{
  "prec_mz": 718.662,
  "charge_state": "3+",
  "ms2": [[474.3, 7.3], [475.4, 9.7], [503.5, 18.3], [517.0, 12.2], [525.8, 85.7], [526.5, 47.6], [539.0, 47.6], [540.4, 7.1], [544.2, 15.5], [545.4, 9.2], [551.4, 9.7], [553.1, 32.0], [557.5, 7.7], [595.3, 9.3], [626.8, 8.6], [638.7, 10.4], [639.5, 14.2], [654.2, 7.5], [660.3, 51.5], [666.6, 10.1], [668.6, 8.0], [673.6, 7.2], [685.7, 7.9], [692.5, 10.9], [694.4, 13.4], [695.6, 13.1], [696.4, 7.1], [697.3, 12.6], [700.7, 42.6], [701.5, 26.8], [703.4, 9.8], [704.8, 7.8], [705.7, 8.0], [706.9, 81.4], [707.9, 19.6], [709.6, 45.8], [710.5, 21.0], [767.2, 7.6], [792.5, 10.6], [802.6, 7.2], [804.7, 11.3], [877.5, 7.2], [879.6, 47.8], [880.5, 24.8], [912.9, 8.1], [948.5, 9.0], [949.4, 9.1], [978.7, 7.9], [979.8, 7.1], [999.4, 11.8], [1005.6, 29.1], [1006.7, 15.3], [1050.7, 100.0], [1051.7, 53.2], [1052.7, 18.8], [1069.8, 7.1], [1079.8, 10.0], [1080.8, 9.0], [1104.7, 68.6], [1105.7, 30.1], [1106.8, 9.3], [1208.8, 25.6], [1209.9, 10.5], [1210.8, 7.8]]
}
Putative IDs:
- ASTASETDNKVPDESASSETK, probability 90%
Chemical formula: C85H140N24O41; Explained intensity: 43%; Bond coverage: 8 of 20; Taxon: Selaginella moellendorffii; Precursor neutral mass: 2152.964 Da
Matched peaks: b10^2 (503.5); y10^2 (525.8); y5 (551.4); b11^2 (553.1); y12^2 (639.5); y7-17 (692.5); y7 (709.6); y7 13C (710.5); b15^2 (767.2); b16^2 (802.6); y15^2 (804.7); b9 (877.5); y17^2 (912.9); b10 (1005.6); b10 13C (1006.7); y10 (1050.7); y10 13C (1051.7); b11 (1104.7); b11 13C (1105.7)

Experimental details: Taxonomy: Selaginella moellendorffii. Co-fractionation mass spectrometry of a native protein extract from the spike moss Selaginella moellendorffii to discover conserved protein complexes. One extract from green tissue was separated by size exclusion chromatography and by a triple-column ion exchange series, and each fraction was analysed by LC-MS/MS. Experimental condition: run type: fraction series; material: green tissue; extract: native protein extract, size exclusion chromatography; fraction: SEC fraction 06. Digestion: trypsin. The experiment used Orbitrap Fusion Lumos as its mass spectrometer. MS2 resolution: low (0.5 m/z tolerance).